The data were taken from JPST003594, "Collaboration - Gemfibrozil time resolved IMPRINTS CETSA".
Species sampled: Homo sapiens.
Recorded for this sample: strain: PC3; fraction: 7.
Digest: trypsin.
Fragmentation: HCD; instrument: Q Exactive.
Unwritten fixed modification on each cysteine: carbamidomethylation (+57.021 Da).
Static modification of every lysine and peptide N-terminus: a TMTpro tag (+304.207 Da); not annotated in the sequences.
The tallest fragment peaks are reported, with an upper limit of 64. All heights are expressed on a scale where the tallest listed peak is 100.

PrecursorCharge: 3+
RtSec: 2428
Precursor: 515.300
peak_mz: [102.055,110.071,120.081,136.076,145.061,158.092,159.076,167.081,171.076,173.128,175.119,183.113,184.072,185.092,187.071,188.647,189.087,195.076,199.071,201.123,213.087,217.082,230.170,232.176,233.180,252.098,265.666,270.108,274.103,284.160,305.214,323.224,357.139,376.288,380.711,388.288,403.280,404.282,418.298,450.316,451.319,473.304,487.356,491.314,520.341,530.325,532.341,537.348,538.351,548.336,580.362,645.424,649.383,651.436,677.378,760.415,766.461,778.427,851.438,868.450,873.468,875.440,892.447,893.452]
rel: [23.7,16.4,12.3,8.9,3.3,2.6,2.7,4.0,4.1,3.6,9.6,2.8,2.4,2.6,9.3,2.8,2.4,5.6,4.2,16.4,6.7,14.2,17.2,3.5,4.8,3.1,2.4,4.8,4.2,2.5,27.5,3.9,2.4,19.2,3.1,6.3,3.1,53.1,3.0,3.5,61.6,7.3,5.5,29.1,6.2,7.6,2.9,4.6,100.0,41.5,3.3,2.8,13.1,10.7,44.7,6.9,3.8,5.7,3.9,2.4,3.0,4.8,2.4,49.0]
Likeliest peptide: VSGETDLSK, confident, 99%
Modified residues: only the fixed ones
Share of listed intensity explained: 77%
Bonds covered: 8 of 8
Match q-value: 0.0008
Source protein: Inositol monophosphatase 2 (IMPA2, O14732)
Location: 159-167
Taxon: Homo sapiens
Residues the ladder does not order: none
Interpreted peaks:
m/z 451.319: y1 +K
m/z 538.351: y2 +S
m/z 651.436: y3 +L
m/z 766.461: y4 +D
m/z 404.282: b1 +V
m/z 491.314: b2 +S
m/z 548.336: b3 +G
m/z 677.378: b4 +E
m/z 778.427: b5 +T
m/z 893.452: b6 +D
m/z 473.304: b2-H2O
m/z 530.325: b3-H2O
m/z 760.415: b5-H2O
m/z 875.440: b6-H2O
m/z 376.288: a1
m/z 520.341: a3
m/z 649.383: a4
m/z 145.061: internal-SG
m/z 159.076: internal-GE-CO
m/z 173.128: internal-LS-CO
m/z 183.113: internal-LS-H2O
m/z 187.071: internal-GE
m/z 189.087: internal-TD-CO
m/z 199.071: internal-TD-H2O
m/z 201.123: internal-LS
m/z 217.082: internal-TD
m/z 274.103: internal-SGE
m/z 102.055: immonium E
m/z 305.214: cleaved tag